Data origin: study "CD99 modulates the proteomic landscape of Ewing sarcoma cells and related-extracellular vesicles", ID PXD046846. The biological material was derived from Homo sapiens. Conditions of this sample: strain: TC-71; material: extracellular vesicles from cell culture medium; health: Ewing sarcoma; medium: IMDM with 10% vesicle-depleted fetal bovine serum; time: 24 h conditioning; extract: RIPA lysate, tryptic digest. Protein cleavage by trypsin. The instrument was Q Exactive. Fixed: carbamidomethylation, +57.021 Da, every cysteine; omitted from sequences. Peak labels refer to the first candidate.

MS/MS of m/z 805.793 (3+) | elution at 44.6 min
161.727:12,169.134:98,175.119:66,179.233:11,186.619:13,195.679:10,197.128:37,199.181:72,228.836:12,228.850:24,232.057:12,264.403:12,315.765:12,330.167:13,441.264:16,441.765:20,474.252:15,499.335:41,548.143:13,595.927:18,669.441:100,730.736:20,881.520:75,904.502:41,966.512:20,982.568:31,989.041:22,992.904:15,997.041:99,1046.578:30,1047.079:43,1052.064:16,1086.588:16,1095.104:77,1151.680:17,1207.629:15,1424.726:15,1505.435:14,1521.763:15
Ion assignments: 169.134 -> PV-28 internal | 175.119 -> y1 | 197.128 -> PV internal | 199.181 -> a2 | 441.264 -> y8^2 | 499.335 -> y4 | 669.441 -> y6 | 881.520 -> y8 | 904.502 -> y16^2 | 982.568 -> y9 | 997.041 -> y18^2 | 1046.578 -> y19^2 | 1047.079 -> y19^2+i | 1086.588 -> y20-17^2 | 1095.104 -> y20^2 | 1151.680 -> b11-18
Top candidate: LLPVGQTVFITIETPDGIPVKR with a sodium ion in place of a proton (+21.982 Da) (unlocalised) (uncertain)
Neutral mass: 2414.357 Da